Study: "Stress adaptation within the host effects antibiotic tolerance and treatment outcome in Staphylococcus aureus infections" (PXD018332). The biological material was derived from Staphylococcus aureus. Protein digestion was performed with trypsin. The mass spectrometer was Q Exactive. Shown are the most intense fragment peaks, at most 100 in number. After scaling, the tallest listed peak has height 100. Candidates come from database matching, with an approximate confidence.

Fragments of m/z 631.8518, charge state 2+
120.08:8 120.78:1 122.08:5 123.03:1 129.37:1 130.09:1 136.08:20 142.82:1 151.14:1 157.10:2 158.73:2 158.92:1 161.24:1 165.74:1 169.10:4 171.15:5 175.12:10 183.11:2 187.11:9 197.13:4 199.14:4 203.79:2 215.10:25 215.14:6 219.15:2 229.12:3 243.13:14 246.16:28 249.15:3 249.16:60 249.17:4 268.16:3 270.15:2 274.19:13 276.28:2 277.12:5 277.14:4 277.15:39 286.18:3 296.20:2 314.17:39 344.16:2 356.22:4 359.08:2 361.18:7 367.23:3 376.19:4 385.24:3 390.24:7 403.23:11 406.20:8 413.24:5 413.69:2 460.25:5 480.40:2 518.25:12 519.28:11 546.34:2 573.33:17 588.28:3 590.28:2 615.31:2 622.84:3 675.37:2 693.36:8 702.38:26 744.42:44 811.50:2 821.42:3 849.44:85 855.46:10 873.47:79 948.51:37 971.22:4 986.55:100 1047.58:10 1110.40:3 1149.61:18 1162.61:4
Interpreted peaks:
- 986.55: y8
- 873.47: y7
- 249.16: a2
- 744.42: y6
- 277.15: b2
- 136.08: immonium Y
- 1149.61: y9
- 243.13: internal-IE
- 274.19: y2
- 518.25: y4
- 519.28: b4
- 403.23: y3
- 175.12: y1
- 855.46: y7-H2O
- 406.20: internal-YIE
- 390.24: b3
- 215.14: internal-IE-CO
- 356.22: internal-IEI
- 229.12: internal-LD
- 622.84: p-H2O^2
Best hit: IYIEILDEVR (confidence 99%)
Mods: none
Monoisotopic mass: 1261.6918 Da
Mass error: -2.2 ppm
Explained intensity: 52%
Neutral mass: 1261.689 Da
Residues whose order the peaks leave open: none